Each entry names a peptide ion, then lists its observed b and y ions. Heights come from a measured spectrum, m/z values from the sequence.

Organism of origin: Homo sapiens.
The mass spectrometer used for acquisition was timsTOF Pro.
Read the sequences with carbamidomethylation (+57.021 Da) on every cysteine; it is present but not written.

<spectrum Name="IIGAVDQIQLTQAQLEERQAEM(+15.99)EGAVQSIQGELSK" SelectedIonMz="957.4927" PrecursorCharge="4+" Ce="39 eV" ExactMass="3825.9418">
<ms2>
  <peak x="227.175" i="34" ion="b2"/>
  <peak x="284.197" i="44" ion="b3"/>
  <peak x="331.179" i="36" ion="y6^2"/>
  <peak x="347.229" i="29" ion="y3"/>
  <peak x="355.234" i="100" ion="b4"/>
  <peak x="454.302" i="61" ion="b5"/>
  <peak x="476.271" i="39" ion="y4"/>
  <peak x="495.267" i="32" ion="y9^2"/>
  <peak x="533.293" i="31" ion="y5"/>
  <peak x="544.801" i="44" ion="y10^2"/>
  <peak x="569.329" i="39" ion="b6"/>
  <peak x="608.830" i="40" ion="y12^2"/>
  <peak x="661.352" i="63" ion="y6"/>
  <peak x="673.352" i="24" ion="y13^2"/>
  <peak x="697.388" i="49" ion="b7"/>
  <peak x="746.869" i="41" ion="y14^2"/>
  <peak x="774.436" i="34" ion="y7"/>
  <peak x="810.472" i="32" ion="b8"/>
  <peak x="861.468" i="43" ion="y8"/>
  <peak x="938.531" i="48" ion="b9"/>
  <peak x="988.989" i="35" ion="y18^2"/>
  <peak x="989.526" i="15" ion="y9"/>
  <peak x="1004.047" i="35" ion="b18^2"/>
  <peak x="1051.615" i="46" ion="b10"/>
  <peak x="1053.510" i="19" ion="y19^2"/>
  <peak x="1088.595" i="11" ion="y10"/>
  <peak x="1103.595" i="29" ion="b20^2"/>
  <peak x="1118.031" i="31" ion="y20^2"/>
  <peak x="1152.662" i="25" ion="b11"/>
  <peak x="1159.632" i="23" ion="y11"/>
  <peak x="1168.116" i="3" ion="b21^2"/>
  <peak x="1174.574" i="32" ion="y21^2"/>
  <peak x="1216.653" i="18" ion="y12"/>
  <peak x="1238.603" i="21" ion="y22^2"/>
  <peak x="1274.121" i="22" ion="y23^2"/>
  <peak x="1280.721" i="17" ion="b12"/>
  <peak x="1351.758" i="18" ion="b13"/>
  <peak x="1370.185" i="44" ion="b25^2"/>
  <peak x="1419.719" i="19" ion="b26^2"/>
  <peak x="1483.748" i="15" ion="b27^2"/>
</ms2>
</spectrum>

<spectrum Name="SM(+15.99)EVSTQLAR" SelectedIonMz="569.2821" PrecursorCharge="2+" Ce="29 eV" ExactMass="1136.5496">
<ms2>
  <peak x="235.075" i="38" ion="b2"/>
  <peak x="364.117" i="36" ion="b3"/>
  <peak x="463.186" i="35" ion="b4"/>
  <peak x="487.299" i="44" ion="y4"/>
  <peak x="588.346" i="53" ion="y5"/>
  <peak x="675.378" i="100" ion="y6"/>
  <peak x="774.447" i="49" ion="y7"/>
  <peak x="903.489" i="25" ion="y8"/>
</ms2>
</spectrum>

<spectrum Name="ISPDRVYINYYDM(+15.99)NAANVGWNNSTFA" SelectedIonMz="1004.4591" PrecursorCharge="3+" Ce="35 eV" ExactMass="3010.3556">
<ms2>
  <peak x="237.123" i="100" ion="y2"/>
  <peak x="425.203" i="61" ion="y4"/>
  <peak x="529.785" i="81" ion="b9^2"/>
  <peak x="611.317" i="85" ion="b10^2"/>
  <peak x="653.289" i="23" ion="y6"/>
  <peak x="668.373" i="84" ion="b6"/>
  <peak x="692.848" i="86" ion="b11^2"/>
  <peak x="839.368" i="46" ion="y7"/>
  <peak x="896.390" i="88" ion="y8"/>
  <peak x="944.520" i="43" ion="b8"/>
  <peak x="1058.494" i="49" ion="b18^2"/>
  <peak x="1058.563" i="60" ion="b9"/>
  <peak x="1180.044" i="59" ion="b20^2"/>
  <peak x="1388.127" i="40" ion="b24^2"/>
  <peak x="1499.717" i="39" ion="b12"/>
</ms2>
</spectrum>

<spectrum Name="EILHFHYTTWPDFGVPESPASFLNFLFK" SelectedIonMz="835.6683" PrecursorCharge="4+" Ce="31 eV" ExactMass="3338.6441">
<ms2>
  <peak x="294.181" i="21" ion="y2"/>
  <peak x="356.218" i="16" ion="b3"/>
  <peak x="407.265" i="16" ion="y3"/>
  <peak x="554.334" i="28" ion="y4"/>
  <peak x="571.785" i="25" ion="b9^2"/>
  <peak x="592.329" i="33" ion="y10^2"/>
  <peak x="635.845" i="55" ion="y11^2"/>
  <peak x="664.825" i="26" ion="b10^2"/>
  <peak x="668.377" i="19" ion="y5"/>
  <peak x="748.893" i="100" ion="y13^2"/>
  <peak x="770.865" i="18" ion="b12^2"/>
  <peak x="781.461" i="28" ion="y6"/>
  <peak x="826.938" i="23" ion="y15^2"/>
  <peak x="872.910" i="20" ion="b14^2"/>
  <peak x="922.444" i="31" ion="b15^2"/>
  <peak x="928.529" i="17" ion="y7"/>
  <peak x="1006.512" i="16" ion="y18^2"/>
  <peak x="1015.561" i="7" ion="y8"/>
  <peak x="1086.598" i="7" ion="y9"/>
  <peak x="1183.651" i="5" ion="y10"/>
  <peak x="1270.683" i="10" ion="y11"/>
  <peak x="1328.642" i="23" ion="b10"/>
</ms2>
</spectrum>

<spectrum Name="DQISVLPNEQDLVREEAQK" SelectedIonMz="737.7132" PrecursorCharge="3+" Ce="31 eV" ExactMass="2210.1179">
<ms2>
  <peak x="244.093" i="90" ion="b2"/>
  <peak x="357.177" i="86" ion="b3"/>
  <peak x="444.209" i="62" ion="b4"/>
  <peak x="475.251" i="92" ion="y4"/>
  <peak x="604.294" i="42" ion="y5"/>
  <peak x="656.361" i="54" ion="b6"/>
  <peak x="778.389" i="84" ion="y13^2"/>
  <peak x="834.931" i="40" ion="y14^2"/>
  <peak x="884.465" i="29" ion="y15^2"/>
  <peak x="927.981" i="62" ion="y16^2"/>
  <peak x="933.466" i="50" ion="b16^2"/>
  <peak x="984.523" i="100" ion="y17^2"/>
  <peak x="1087.574" i="43" ion="y9"/>
</ms2>
</spectrum>

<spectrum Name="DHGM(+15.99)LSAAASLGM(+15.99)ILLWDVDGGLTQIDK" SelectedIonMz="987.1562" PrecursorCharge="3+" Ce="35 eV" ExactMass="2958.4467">
<ms2>
  <peak x="375.224" i="100" ion="y3"/>
  <peak x="535.750" i="79" ion="b11^2"/>
  <peak x="694.321" i="73" ion="b14^2"/>
  <peak x="730.375" i="42" ion="y13^2"/>
  <peak x="786.917" i="59" ion="y14^2"/>
  <peak x="799.340" i="51" ion="b8"/>
  <peak x="807.405" i="58" ion="b16^2"/>
  <peak x="900.445" i="42" ion="b17^2"/>
  <peak x="946.484" i="38" ion="y9"/>
  <peak x="957.958" i="6" ion="b18^2"/>
  <peak x="1045.546" i="63" ion="y19^2"/>
  <peak x="1093.516" i="47" ion="b21^2"/>
  <peak x="1160.579" i="73" ion="y11"/>
</ms2>
</spectrum>